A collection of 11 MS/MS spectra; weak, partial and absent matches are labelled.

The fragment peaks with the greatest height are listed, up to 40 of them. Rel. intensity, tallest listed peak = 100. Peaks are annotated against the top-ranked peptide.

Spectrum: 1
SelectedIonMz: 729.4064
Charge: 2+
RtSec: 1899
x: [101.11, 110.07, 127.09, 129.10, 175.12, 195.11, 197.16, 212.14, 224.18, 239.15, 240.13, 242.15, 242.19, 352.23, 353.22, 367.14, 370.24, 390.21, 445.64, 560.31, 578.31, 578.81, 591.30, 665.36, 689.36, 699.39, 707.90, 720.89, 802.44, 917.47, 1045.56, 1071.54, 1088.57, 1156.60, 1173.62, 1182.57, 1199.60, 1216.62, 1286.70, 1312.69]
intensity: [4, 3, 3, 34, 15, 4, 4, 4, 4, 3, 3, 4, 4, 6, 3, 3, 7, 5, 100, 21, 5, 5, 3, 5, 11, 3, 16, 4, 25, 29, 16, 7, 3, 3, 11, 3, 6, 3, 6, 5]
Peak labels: y8 = 917.47, y7 = 802.44, y5 = 560.31, y1 = 175.12, y6 = 689.36, y9-NH3 = 1071.54, b3 = 370.24, y10-NH3 = 1199.60, b3-H2O = 352.23, y3 = 390.21, y11++ = 665.36, y11-NH3 = 1312.69, parent-NH3++ = 720.89, internal LQ = 242.15, a1 = 101.11, b2-H2O = 224.18, b2 = 242.19, y10 = 1216.62, y9 = 1088.57, b3-NH3 = 353.22
Top hit: KLQK[Carbamyl]DLEGLSQR
Reliability: firm, 98%

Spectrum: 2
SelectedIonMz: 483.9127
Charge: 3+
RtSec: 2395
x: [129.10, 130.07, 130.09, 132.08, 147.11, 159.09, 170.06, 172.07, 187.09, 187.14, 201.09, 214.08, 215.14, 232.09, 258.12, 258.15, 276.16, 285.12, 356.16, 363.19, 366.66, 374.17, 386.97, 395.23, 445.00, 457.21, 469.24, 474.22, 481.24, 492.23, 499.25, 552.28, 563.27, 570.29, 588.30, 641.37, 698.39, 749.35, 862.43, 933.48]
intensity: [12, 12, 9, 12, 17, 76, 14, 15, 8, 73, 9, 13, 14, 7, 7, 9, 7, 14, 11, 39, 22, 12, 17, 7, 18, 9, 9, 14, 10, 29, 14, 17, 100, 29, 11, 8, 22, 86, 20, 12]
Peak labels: y5 = 563.27, y6 = 749.35, immonium W = 159.09, a2 = 187.14, y3 = 363.19, b7-H2O = 570.29, y4 = 492.23, y6-NH3++ = 366.66, y7 = 862.43, y1 = 147.11, b2 = 215.14, y4-H2O = 474.22, b6-H2O = 499.25, internal SGS-H2O = 214.08, y1-H2O = 129.10, y8 = 933.48, b7 = 588.30, internal AE = 201.09, y1-NH3 = 130.09, y2-H2O = 258.15, internal WA = 258.12, y2 = 276.16, internal SGS = 232.09
Top hit: TLSGSAALWAESEK
Reliability: firm, 99%

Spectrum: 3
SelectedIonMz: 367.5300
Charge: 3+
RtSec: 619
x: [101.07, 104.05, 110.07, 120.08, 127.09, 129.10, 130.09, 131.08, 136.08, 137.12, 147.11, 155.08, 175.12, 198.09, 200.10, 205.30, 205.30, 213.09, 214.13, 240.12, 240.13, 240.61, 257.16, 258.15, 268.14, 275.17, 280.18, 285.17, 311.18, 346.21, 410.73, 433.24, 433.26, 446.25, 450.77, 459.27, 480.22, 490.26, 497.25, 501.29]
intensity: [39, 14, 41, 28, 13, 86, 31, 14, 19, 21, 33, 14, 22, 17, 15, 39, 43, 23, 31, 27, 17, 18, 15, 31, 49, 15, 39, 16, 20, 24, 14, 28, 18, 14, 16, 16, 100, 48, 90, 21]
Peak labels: b4-NH3 = 480.22, b4 = 497.25, y1-H2O = 129.10, b2-NH3 = 268.14, y5 = 490.26, a1 = 101.07, y1 = 147.11, y1-NH3 = 130.09, y2-NH3 = 258.15, y4 = 433.24, b4-H2O++ = 240.12, y3 = 346.21, internal PD = 213.09, b4-NH3++ = 240.61, b2 = 285.17, internal AQ = 200.10, y2 = 275.17, y2-H2O = 257.16
Top hit: QRPDLGSAQK isolated at M+1
Reliability: good, 90%

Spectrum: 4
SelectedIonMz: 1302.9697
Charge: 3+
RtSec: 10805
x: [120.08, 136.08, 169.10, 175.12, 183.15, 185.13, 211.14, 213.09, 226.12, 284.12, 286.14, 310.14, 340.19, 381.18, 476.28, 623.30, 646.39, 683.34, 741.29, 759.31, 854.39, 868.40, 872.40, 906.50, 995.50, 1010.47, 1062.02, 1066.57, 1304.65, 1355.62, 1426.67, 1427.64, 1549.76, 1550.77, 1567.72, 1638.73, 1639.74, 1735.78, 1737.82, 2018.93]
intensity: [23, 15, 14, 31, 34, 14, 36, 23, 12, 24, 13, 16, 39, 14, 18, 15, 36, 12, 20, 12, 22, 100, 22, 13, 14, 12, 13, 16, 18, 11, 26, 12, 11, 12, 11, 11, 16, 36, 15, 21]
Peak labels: y16++ = 868.40, internal PLE = 340.19, internal PL = 211.14, y6 = 646.39, y16 = 1735.78, internal PL-CO = 183.15, y1 = 175.12, y13 = 1426.67, internal PDA = 284.12, immonium F = 120.08, internal PD = 213.09, y19 = 2018.93, y4 = 476.28, y15 iso1 = 1639.74, y10 = 1066.57, internal PPD = 310.14, internal PLEPDA = 623.30, internal AL = 185.13, internal PDAP = 381.18, y9 = 995.50, internal PA = 169.10, b10 = 906.50, internal GID = 286.14, b16 iso1 = 1550.77, internal PQ = 226.12, b16 = 1549.76, y15 = 1638.73, y12 = 1355.62
Top hit: TPALGPQAGIDTNEIAPLEPDAPPDAC[Carbamidomethyl]EASFDAVSTIR
Reliability: good, 90%

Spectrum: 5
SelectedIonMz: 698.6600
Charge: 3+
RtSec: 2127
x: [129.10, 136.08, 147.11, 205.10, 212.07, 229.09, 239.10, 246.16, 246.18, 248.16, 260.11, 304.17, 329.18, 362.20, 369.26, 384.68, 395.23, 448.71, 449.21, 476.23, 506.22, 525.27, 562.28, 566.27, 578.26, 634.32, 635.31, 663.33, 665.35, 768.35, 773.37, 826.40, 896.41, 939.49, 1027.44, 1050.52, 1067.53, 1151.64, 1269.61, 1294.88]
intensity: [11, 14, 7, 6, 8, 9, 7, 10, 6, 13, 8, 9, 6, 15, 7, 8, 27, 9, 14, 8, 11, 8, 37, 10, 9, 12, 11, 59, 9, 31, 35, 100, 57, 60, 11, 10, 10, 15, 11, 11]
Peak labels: y7 = 826.40, y8 = 939.49, y6 = 663.33, b8 = 896.41, y5 = 562.28, b7 = 768.35, y3 = 362.20, immonium Y = 136.08, y1-H2O = 129.10, b9 = 1027.44, y9-NH3 = 1050.52, b5 = 566.27, y9 = 1067.53, b10++ = 578.26, b8++ = 448.71, b2 = 229.09, b2-NH3 = 212.07, y9-H2O++ = 525.27, internal MQ = 260.11, b7++ = 384.68, y1 = 147.11
Top hit: NNSIHAMQMQLYTAETNK
Reliability: firm, 98%

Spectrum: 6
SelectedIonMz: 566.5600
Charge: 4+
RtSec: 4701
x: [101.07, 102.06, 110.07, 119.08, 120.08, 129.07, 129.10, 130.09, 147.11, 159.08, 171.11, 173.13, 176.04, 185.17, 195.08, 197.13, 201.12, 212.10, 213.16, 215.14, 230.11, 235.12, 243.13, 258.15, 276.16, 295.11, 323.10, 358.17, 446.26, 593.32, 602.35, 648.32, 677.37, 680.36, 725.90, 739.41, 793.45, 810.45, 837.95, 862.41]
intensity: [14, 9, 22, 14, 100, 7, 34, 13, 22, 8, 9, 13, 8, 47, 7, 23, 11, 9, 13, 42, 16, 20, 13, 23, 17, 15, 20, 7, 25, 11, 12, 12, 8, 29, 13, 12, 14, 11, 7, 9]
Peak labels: a2 = 215.14, y1-H2O = 129.10, y2-H2O = 258.15, y1 = 147.11, immonium H = 110.07, y2 = 276.16, immonium Q = 101.07, y1-NH3 = 130.09, y13++ = 725.90, b2 = 243.13, y6 = 648.32, y8 = 862.41, a1 = 102.06, y12++ = 677.37, y15-NH3++ = 837.95
Top hit: ELVTQ[Deamidated]QLPHLLKDVGSLDEK
Reliability: tentative, 45%
Next best: ELVTQQ[Deamidated]LPHLLKDVGSLDEK [tentative, 40%]; ELVTQQLPHLLKDVGSLDEK isolated at M+1 [speculative, 5%]

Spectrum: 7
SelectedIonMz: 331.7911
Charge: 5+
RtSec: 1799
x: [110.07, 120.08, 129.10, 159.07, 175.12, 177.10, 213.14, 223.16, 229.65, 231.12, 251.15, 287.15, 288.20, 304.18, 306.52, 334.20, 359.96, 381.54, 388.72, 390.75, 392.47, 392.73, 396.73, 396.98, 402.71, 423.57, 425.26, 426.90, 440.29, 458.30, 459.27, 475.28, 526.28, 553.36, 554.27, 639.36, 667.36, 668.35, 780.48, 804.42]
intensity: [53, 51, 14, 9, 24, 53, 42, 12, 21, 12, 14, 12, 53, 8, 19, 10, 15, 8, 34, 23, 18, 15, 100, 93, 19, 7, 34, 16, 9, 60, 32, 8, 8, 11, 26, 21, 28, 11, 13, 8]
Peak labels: immonium H = 110.07, y2 = 288.20, immonium F = 120.08, y3++ = 213.14, y3 = 425.26, y7++ = 459.27, internal FRYS = 554.27, y1 = 175.12, y6++ = 390.75, y7+++ = 306.52, y6 = 780.48, y4 = 553.36, y5++ = 334.20
Top hit: AFRYSLHLNKHLR
Reliability: firm, 99%

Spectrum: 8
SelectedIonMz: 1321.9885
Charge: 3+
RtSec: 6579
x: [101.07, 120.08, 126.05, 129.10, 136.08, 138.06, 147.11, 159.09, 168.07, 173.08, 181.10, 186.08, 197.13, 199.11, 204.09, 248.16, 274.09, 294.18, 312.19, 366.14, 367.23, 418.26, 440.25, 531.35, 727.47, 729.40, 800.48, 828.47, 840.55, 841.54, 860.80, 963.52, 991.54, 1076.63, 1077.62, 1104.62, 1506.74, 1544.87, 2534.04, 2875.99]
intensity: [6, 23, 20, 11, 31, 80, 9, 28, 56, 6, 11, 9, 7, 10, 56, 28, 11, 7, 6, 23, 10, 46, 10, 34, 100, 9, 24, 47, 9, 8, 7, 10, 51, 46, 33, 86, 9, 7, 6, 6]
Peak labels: y7 = 727.47, b9 = 1104.62, b8 = 991.54, b7 = 828.47, a9 = 1076.63, y4 = 418.26, y5 = 531.35, immonium Y = 136.08, immonium W = 159.09, y2 = 248.16, a7 = 800.48, b2-NH3++ = 120.08, internal PT-H2O = 181.10, y1-H2O = 129.10, internal PT = 199.11, internal PTIQ = 440.25, internal PVLG = 367.23, y1 = 147.11, y8 = 840.55, b6 = 729.40, internal LPT-H2O = 294.18, internal PV = 197.13, internal LPT = 312.19, immonium Q = 101.07
Top hit: RVSWSLVYLPTIQSC[Carbamidomethyl]WNYGFSC[Carbamidomethyl]SSDELPVLGLTK isolated at M+1
Reliability: fair, 80%
Next best: RVSWSLVYLPTIQ[Deamidated]SC[Carbamidomethyl]WNYGFSC[Carbamidomethyl]SSDELPVLGLTK [speculative, 5%]; none of these [speculative, 15%]
The 1 Da shift has two readings: isotope or deamidation.

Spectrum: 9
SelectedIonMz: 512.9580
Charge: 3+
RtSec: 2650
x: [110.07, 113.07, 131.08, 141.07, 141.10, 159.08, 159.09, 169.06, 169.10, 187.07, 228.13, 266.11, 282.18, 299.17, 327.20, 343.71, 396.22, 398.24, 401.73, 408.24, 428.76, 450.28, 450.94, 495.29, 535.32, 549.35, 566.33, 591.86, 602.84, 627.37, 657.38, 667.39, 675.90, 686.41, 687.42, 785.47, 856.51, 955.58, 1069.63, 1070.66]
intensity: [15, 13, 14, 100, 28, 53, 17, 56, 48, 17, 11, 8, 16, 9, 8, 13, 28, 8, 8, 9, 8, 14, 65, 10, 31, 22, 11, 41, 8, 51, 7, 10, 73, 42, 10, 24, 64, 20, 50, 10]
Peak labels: y12++ = 675.90, y12+++ = 450.94, y7 = 856.51, b2-H2O = 169.06, a2 = 159.08, y11++ = 627.37, y9 = 1069.63, internal PA = 169.10, y5 = 686.41, y10++ = 591.86, y9++ = 535.32, internal PA-CO = 141.10, internal PAIN = 396.22, y6 = 785.47, y4 = 549.35, y8 = 955.58, b2 = 187.07, internal PAI = 282.18, immonium H = 110.07, y3 = 450.28, y5++ = 343.71, internal IN = 228.13, internal PAINV = 495.29, y12-NH3++ = 667.39, internal AIN = 299.17, internal AINV = 398.24, b3-H2O = 266.11, internal INV = 327.20, y7++ = 428.76
Top hit: [Acetyl]-GSPAINVAVHVFRK
Reliability: firm, 99%

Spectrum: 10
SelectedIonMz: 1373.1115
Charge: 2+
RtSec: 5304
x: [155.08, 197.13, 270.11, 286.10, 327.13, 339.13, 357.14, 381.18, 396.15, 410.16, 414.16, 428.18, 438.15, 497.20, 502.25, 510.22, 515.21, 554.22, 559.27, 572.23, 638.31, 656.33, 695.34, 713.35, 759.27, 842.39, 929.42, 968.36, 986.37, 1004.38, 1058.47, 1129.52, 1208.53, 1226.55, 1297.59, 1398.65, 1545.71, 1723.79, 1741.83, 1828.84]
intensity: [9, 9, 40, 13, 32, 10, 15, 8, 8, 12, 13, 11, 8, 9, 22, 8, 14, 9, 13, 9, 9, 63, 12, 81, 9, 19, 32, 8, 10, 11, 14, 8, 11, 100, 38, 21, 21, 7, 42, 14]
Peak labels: y12 = 1226.55, y7 = 713.35, y6 = 656.33, y17 = 1741.83, internal PGD = 270.11, y13 = 1297.59, y9 = 929.42, internal GPGD = 327.13, y4 = 502.25, y14 = 1398.65, y15 = 1545.71, y8 = 842.39, internal PGDS = 357.14, y10 = 1058.47, y18 = 1828.84, internal PGDSAS = 515.21, y5 = 559.27, b3-H2O = 286.10, y7-H2O = 695.34, internal PGDSA = 428.18, b11 = 1004.38, y12-H2O = 1208.53, b11-H2O = 986.37, y6-H2O = 638.31, internal PV = 197.13, internal GP = 155.08, b8 = 759.27, internal PGPEE = 510.22, internal PGPE = 381.18
Top hit: SSEEGPGDSASPVFTAPAESEGPGPEEK
Reliability: firm, 99%

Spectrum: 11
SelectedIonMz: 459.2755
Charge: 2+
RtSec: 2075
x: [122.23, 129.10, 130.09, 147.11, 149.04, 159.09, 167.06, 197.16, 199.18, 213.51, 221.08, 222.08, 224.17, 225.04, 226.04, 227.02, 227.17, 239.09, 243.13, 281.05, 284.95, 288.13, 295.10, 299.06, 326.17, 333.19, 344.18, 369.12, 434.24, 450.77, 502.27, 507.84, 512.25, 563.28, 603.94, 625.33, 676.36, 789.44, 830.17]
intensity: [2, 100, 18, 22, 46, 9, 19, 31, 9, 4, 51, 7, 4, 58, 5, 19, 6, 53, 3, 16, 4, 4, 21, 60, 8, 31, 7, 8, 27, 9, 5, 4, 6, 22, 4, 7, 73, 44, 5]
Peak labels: y1-H2O = 129.10, y5 = 676.36, y6 = 789.44, y2 = 333.19, y3 = 434.24, y1 = 147.11, y4 = 563.28, y1-NH3 = 130.09, immonium W = 159.09, internal IET-H2O = 326.17, internal IET = 344.18, b2-H2O = 224.17
Top hit: KIIETWK
Reliability: firm, 99%

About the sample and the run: The sample was obtained from Homo sapiens. The protein sample was treated with trypsin for digestion. Precursor fragmentation: HCD.